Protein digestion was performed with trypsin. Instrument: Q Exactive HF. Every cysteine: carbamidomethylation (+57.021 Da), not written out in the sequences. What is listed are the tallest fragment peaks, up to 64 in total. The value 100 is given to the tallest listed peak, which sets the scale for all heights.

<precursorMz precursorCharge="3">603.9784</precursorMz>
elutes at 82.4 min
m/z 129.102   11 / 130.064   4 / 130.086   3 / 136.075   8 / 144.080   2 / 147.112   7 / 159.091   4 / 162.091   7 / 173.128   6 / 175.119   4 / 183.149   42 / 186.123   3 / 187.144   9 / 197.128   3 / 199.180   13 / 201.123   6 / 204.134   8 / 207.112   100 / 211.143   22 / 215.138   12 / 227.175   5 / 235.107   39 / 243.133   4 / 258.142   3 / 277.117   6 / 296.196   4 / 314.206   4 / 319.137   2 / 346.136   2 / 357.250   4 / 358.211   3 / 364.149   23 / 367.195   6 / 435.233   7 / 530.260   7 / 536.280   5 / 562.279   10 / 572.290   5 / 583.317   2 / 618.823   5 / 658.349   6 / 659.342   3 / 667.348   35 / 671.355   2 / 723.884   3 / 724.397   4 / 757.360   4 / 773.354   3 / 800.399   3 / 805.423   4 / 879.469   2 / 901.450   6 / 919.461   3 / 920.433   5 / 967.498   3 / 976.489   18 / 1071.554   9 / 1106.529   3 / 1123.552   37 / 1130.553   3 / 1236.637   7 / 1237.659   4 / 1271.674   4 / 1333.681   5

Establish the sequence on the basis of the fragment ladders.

A precursor at m/z 603.9784 with charge 3+ means a neutral mass of 1808.913 Da.

y-ion ladder, read starting at the C-terminus, from H2O plus a proton (19.018):
y1 147.112: +128.094 = K
y2 204.134: +57.022 = G
y3 367.195: +163.061 = Y
y4 530.260: +163.065 = Y
y5 658.349: +128.089 = K
y6 805.423: +147.074 = F
y7 919.461: +114.038 = N
y8 976.489: +57.028 = G
y9 1123.552: +147.063 = F
y10 1236.637: +113.085 = L/I
y11 1333.681: +97.044 = P
What is left from the last y ion to MH+: 476.24 = a gap (residues unknown)

From a start of one proton (1.007), the b ions read from the N-terminal end:
b2 235.107: +234.100 = a gap that could be A + Y, or F + S, or H + P
b3 364.149: +129.042 = E

b 364.149 plus y 1333.681 differs from the neutral mass plus two protons by 113.10 = L/I

Putting the steps together: <234.100>ELPLFGNFKYYGK. This is not a full sequence. Mass does not tell L from I, so L stands for either.

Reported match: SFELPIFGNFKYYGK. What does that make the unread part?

234.100 Da is SF, whose residues add up to 234.100.
The peptide's calculated mass is 1808.914 Da.

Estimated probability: 99%
Peak identities:
  129.102 y1-H2O
  130.086 y1-NH3
  136.075 Imm-Y
  147.112 y1
  183.149 int LP-CO
  186.123 y2-H2O
  204.134 y2
  207.112 a2
  211.143 int LP
  215.138 int EL-CO
  235.107 b2
  243.133 int EL
  277.117 int FE
  319.137 int FGN
  346.136 b3-H2O
  358.211 int PIF
  364.149 b3
  367.195 y3
  530.260 y4
  562.279 y9++
  618.823 y10++
  658.349 y5
  667.348 y11++
  723.884 y12++
  805.423 y6
  919.461 y7
  976.489 y8
  1106.529 y9-NH3
  1123.552 y9
  1236.637 y10
  1333.681 y11